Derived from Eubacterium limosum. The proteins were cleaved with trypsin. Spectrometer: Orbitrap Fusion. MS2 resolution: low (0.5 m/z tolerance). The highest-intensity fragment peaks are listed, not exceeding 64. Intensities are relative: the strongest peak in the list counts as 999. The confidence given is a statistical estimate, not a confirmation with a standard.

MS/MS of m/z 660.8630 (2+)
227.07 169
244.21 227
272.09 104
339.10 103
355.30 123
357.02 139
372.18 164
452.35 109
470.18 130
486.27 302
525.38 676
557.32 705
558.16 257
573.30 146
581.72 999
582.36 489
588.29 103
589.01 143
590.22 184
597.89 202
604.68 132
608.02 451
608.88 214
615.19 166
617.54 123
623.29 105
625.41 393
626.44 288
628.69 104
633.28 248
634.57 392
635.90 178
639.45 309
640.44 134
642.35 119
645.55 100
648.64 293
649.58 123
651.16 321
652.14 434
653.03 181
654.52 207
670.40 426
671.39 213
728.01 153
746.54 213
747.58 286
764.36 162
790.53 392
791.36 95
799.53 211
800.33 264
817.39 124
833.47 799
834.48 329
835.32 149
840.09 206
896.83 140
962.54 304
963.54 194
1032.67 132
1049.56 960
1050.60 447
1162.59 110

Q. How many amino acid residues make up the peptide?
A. 12 residues long.

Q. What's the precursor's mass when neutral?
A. Take the m/z, subtract 1.00728, multiply what remains by 2, and you get 1319.711 Da.

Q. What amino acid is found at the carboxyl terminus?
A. Lysine [K].

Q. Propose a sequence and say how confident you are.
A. SAISEYIANKPK
Estimated probability: 99%
Competing matches: nothing close

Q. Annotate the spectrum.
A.
y2-NH3	227.07
y2 or a3	244.21
b3	272.09
y3	372.18
b5-H2O	470.18
y4	486.27
y9(2+)	525.38
y5	557.32
y5 M+1	558.16
y10(2+)	581.72
y11(2+)	617.54
a6	623.29
b6-H2O	633.28
p-H2O(2+)	652.14
y6	670.40
y6 M+1	671.39
b7	764.36
b8-H2O	817.39
y7	833.47
y7 M+1	834.48
y8	962.54
y8 M+1	963.54
y9	1049.56
y9 M+1	1050.60
y10	1162.59

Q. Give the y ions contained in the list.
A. y3, y4, y5, y6, y7, y8, y9, y10 and y11.